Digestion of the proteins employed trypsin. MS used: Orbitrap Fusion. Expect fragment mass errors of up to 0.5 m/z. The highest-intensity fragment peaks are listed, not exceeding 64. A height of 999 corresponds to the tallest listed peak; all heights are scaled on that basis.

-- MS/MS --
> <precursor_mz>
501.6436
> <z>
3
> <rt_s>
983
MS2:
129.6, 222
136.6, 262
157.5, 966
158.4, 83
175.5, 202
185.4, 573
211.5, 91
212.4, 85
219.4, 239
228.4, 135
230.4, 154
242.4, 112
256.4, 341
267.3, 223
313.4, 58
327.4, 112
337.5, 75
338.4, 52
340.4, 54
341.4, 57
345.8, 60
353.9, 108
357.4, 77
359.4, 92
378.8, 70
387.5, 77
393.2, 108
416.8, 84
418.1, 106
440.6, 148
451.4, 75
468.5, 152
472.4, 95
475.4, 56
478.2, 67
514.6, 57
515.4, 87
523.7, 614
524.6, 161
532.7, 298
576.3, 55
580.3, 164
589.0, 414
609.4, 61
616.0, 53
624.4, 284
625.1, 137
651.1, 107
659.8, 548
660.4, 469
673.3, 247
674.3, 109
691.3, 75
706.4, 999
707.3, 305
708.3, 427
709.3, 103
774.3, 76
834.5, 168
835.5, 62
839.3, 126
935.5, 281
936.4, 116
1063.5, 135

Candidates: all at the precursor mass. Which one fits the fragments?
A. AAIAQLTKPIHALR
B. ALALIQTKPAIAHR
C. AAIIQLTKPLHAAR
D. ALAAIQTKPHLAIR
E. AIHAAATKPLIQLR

Final answer: D, ALAAIQTKPHLAIR.

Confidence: secure, 99%
Ions assigned:
157.5 a2 or y1-H2O
175.5 y1
185.4 b2
228.4 a3
256.4 b3
327.4 b4
341.4 y3-H2O
353.9 y6(2+)
359.4 y3
393.2 y10(3+)
418.1 y7(2+)
440.6 b5 or y12(3+)
468.5 y8(2+)
472.4 y4
478.2 y13(3+)
523.7 y9-H2O(2+)
532.7 y9(2+)
580.3 y10-H2O(2+)
589.0 y10(2+)
609.4 y5
624.4 y11(2+)
651.1 y12-H2O(2+)
659.8 y12(2+)
706.4 y6
707.3 y6 iso1